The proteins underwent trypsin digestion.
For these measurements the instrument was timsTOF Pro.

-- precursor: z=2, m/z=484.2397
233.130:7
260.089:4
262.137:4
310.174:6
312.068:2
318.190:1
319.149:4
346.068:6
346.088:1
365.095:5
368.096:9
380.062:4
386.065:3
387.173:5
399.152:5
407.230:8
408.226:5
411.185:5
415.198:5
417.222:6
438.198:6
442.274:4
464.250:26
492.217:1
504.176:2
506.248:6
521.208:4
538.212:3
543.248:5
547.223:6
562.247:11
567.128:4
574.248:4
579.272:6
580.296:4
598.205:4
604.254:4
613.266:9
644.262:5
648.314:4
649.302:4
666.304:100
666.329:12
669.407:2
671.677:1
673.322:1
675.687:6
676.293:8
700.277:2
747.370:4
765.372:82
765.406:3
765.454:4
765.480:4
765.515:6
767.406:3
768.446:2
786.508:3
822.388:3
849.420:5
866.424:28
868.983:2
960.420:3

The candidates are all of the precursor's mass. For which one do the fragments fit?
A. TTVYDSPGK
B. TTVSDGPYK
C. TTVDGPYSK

Which one? B, TTVSDGPYK.

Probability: 99%
Explained peaks: {"y2": 310.174, "y3": 407.230, "y4": 464.250, "y5-NH3": 562.247, "y5": 579.272, "y6": 666.304, "y7-H2O": 747.370, "y7": 765.372, "y8": 866.424}